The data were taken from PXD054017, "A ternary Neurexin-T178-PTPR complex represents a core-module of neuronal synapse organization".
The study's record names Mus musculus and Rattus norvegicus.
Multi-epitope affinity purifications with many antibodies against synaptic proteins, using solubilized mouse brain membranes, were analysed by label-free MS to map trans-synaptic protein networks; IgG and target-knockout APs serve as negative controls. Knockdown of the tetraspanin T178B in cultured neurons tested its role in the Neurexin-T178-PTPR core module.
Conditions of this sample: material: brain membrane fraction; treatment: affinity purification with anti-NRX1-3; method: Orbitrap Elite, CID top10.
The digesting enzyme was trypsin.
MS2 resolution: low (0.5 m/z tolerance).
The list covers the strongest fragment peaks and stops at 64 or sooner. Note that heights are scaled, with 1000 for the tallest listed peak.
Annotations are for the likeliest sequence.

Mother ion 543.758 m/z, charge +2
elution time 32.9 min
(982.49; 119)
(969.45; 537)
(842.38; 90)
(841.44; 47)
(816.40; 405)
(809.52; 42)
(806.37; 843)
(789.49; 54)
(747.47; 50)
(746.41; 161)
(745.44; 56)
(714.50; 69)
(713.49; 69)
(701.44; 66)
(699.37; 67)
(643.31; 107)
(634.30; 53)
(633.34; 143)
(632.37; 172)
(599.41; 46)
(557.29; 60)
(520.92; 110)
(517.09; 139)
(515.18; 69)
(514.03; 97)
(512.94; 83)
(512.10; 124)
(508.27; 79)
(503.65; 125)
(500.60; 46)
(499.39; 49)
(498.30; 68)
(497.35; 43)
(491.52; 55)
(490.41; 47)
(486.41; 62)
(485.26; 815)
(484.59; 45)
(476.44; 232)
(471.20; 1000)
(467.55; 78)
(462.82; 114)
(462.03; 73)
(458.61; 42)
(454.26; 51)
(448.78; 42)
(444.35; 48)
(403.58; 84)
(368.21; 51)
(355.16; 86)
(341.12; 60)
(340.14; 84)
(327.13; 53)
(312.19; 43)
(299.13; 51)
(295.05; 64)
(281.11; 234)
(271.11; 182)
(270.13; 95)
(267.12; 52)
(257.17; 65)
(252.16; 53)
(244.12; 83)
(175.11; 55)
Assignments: 271.11 b2 | 281.11 y2 | 368.21 b3-H2O | 444.35 y3 | 485.26 b7++ | 643.31 b5 | 701.44 y5 | 806.37 b6 | 816.40 y6 | 969.45 b7
Proposed sequence: [+27.9949]-NKDKEYYV
Confidence: 55%
Not ruled out: NK[+27.9949]DKEYYV, 30%
Neutral mass: 1085.501 Da